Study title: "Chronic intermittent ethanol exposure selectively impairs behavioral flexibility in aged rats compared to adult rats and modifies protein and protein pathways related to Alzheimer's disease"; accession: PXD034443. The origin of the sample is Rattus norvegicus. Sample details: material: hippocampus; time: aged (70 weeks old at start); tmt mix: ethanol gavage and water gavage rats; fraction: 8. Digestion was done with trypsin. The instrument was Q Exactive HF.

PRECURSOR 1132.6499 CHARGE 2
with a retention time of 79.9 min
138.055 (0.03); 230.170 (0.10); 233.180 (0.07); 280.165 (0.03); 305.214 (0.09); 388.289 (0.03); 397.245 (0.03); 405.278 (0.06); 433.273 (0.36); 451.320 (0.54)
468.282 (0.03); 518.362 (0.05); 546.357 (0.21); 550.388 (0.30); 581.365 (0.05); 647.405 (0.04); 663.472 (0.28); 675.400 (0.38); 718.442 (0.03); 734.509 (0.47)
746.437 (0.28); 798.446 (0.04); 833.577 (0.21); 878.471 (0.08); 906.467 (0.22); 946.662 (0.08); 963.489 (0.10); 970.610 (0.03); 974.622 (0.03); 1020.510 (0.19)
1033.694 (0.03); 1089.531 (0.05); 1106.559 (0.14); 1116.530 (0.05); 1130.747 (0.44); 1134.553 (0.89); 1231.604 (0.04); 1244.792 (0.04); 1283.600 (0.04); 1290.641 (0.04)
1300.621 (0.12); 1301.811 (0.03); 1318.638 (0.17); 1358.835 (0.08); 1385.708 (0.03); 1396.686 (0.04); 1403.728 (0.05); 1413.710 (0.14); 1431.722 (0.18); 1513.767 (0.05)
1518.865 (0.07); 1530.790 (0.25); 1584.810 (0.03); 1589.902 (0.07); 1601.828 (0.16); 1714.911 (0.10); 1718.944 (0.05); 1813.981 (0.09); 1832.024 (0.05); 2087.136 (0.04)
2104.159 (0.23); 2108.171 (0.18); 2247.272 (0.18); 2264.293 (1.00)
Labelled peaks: cleaved tag = 305.214 | int PSLV = 397.245 | a(1) = 405.278 | b(1) = 433.273 | y(1) = 451.320 | int PSLVA = 468.282 | a(2) = 518.362 | b(2) = 546.357 | y(2) = 550.388 | int PSLVAL = 581.365 | a(3) = 647.405 | y(3) = 663.472 | b(3) = 675.400 | a(4) = 718.442 | y(4) = 734.509 | b(4) = 746.437 | y(5) = 833.577 | a(5) = 878.471 | b(5) = 906.467 | y(6) = 946.662 | b(6) = 963.489 | b(7) = 1020.510 | y(7) = 1033.694 | a(8) = 1106.559 | y(8) = 1130.747 | b(8) = 1134.553 | b(9) = 1231.604 | y(9) = 1244.792 | a(10) = 1290.641 | b(10)-H2O = 1300.621 | y(10) = 1301.811 | b(10) = 1318.638 | y(11) = 1358.835 | a(11) = 1403.728 | b(11)-H2O = 1413.710 | b(11) = 1431.722 | b(12)-NH3 = 1513.767 | y(12) = 1518.865 | b(12) = 1530.790 | b(13)-NH3 = 1584.810 | y(13) = 1589.902 | b(13) = 1601.828 | b(14) = 1714.911 | y(14) = 1718.944 | b(15) = 1813.981 | y(15) = 1832.024 | precursor = 2264.293
Possible sequences: {"[TMTpro]-QIEAC[Carbamidomethyl]GGNPSLVALVK[TMTpro]": "99%"}
Molecular formula: C87[13C]14H172N22[15N]4O29S; Precursor error: -0.1 ppm; Share of listed intensity explained: 87%; Cleavages seen: 15 of 15; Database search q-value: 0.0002; Source protein: Geranylgeranyl pyrophosphate synthase (Ggps1, Q6F596); Protein positions: 274-289